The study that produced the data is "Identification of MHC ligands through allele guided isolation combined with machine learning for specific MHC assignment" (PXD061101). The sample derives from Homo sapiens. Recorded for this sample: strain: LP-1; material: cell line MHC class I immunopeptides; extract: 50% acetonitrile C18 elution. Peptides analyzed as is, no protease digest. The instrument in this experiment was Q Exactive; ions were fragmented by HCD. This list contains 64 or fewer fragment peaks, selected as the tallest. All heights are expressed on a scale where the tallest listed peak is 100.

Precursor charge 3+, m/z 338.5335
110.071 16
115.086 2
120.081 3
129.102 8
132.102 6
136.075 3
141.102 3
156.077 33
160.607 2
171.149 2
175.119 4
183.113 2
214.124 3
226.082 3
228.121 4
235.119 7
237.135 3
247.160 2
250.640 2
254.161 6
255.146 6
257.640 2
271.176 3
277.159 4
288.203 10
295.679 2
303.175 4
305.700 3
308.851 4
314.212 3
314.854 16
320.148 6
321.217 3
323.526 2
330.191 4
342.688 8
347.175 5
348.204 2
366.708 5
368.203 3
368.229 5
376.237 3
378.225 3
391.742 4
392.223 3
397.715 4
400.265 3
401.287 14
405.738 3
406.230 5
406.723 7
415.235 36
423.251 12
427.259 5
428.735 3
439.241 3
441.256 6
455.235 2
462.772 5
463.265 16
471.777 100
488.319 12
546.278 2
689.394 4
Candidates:
* APRNSSLRL 0.99
Chemical formula: C42H76N16O13
Monoisotopic mass: 1012.5778 Da
Precursor error: +0.9 ppm
Matched intensity: 44%
From protein: DENN domain-containing protein 3 (DENND3, A2RUS2)
Neutral mass: 1012.579 Da
Peak annotations:
110.071 16 unassigned
115.086 2 unassigned
120.081 3 unassigned
129.102 8 unassigned
132.102 6 y1
136.075 3 unassigned
141.102 3 a2
156.077 33 unassigned
160.607 2 unassigned
171.149 2 unassigned
175.119 4 unassigned
183.113 2 unassigned
214.124 3 unassigned
226.082 3 unassigned
228.121 4 unassigned
235.119 7 unassigned
237.135 3 unassigned
247.160 2 unassigned
250.640 2 unassigned
254.161 6 unassigned
255.146 6 unassigned
257.640 2 unassigned
271.176 3 y2-NH3
277.159 4 unassigned
288.203 10 y2
295.679 2 unassigned
303.175 4 unassigned
305.700 3 unassigned
308.851 4 unassigned
314.212 3 unassigned
314.854 16 y8³⁺
320.148 6 unassigned
321.217 3 unassigned
323.526 2 unassigned
330.191 4 unassigned
342.688 8 unassigned
347.175 5 unassigned
348.204 2 unassigned
366.708 5 unassigned
368.203 3 int PRN
368.229 5 unassigned
376.237 3 unassigned
378.225 3 unassigned
391.742 4 unassigned
392.223 3 unassigned
397.715 4 unassigned
400.265 3 unassigned
401.287 14 y3
405.738 3 unassigned
406.230 5 unassigned
406.723 7 unassigned
415.235 36 unassigned
423.251 12 y7²⁺
427.259 5 unassigned
428.735 3 unassigned
439.241 3 b4
441.256 6 unassigned
455.235 2 int PRNS
462.772 5 y8-H2O²⁺
463.265 16 y8-NH3²⁺
471.777 100 y8²⁺
488.319 12 y4
546.278 2 unassigned
689.394 4 y6